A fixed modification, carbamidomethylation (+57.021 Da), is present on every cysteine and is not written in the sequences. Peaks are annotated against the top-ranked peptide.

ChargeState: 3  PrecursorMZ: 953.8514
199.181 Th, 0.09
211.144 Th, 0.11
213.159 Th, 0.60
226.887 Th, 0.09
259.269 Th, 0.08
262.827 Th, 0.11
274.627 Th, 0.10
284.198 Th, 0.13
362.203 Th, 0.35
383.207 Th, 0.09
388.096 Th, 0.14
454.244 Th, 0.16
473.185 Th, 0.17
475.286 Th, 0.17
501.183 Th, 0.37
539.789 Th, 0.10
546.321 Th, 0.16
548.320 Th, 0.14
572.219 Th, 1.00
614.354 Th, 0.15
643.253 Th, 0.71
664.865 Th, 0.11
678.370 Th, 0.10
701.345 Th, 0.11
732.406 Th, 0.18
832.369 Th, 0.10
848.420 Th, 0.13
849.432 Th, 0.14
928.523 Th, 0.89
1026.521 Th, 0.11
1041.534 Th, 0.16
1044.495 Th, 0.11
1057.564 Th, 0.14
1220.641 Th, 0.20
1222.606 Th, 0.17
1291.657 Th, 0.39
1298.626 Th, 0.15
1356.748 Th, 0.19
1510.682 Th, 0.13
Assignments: 362.20 (y4) | 475.29 (y5) | 546.32 (y6) | 732.41 (y7) | 928.52 (y9) | 1057.56 (y10) | 1220.64 (y11) | 1291.66 (y12) | 213.16 (b2) | 284.20 (b3) | 1041.53 (b9) | 678.37 (b12 2+) | 383.21 (internal PVW) | 454.24 (internal PVWA)
Leading candidate: VIADNVKDWSKVVLAYEPVWAIGTGK isolated at M+1, probability 90%
Modifications: none
Formula: C134H208N32O37
Monoisotopic mass: 2857.5378 Da
From protein: Triosephosphate isomerase (TPI1, P60174)
Protein positions: 150-175
Taxon: Homo sapiens
Neutral mass: 2858.532 Da (M+1 peak)

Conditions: Material from Homo sapiens was analysed. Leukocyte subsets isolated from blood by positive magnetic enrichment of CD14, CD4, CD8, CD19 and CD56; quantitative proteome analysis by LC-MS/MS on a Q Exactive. Conditions of this sample: clinical group: rheumatoid arthritis; material: CD4+ T cells; method: LC-MS/MS Q Exactive. The sample was digested using trypsin. The peptide ions were fragmented by HCD.